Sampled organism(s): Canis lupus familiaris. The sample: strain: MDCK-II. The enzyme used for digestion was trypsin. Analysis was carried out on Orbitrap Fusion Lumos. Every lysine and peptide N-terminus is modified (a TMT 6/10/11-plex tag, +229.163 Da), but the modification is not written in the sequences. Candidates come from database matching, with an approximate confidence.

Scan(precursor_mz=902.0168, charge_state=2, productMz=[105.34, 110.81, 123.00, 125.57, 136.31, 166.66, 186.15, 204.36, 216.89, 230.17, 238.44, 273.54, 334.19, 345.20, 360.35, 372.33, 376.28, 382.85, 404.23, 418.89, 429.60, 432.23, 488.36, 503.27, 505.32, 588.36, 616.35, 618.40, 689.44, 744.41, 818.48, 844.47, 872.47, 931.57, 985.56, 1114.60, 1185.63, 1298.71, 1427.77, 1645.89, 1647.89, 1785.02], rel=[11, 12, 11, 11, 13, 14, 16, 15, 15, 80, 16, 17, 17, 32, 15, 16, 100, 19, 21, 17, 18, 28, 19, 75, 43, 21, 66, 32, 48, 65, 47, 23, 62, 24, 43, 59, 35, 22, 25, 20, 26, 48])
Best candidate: DSALQQLEALEK
Probability correct: 99%
Other contenders: n/a
Molecular formula: C73[13C]8H137N17[15N]2O26 | Monoisotopic mass: 1802.0191 Da | Cleavages seen: 11 of 11 | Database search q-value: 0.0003 | Measured neutral mass: 1802.019 Da
Labelled peaks: 230.17 -> intact tag; 345.20 -> b1+; 376.28 -> y1+; 404.23 -> a2+; 432.23 -> b2+; 503.27 -> b3+; 505.32 -> y2+; 588.36 -> a4+; 616.35 -> b4+; 618.40 -> y3+; 689.44 -> y4+; 744.41 -> b5+; 818.48 -> y5+; 844.47 -> a6+; 872.47 -> b6+; 931.57 -> y6+; 985.56 -> b7+; 1114.60 -> b8+; 1185.63 -> b9+; 1298.71 -> b10+; 1427.77 -> b11+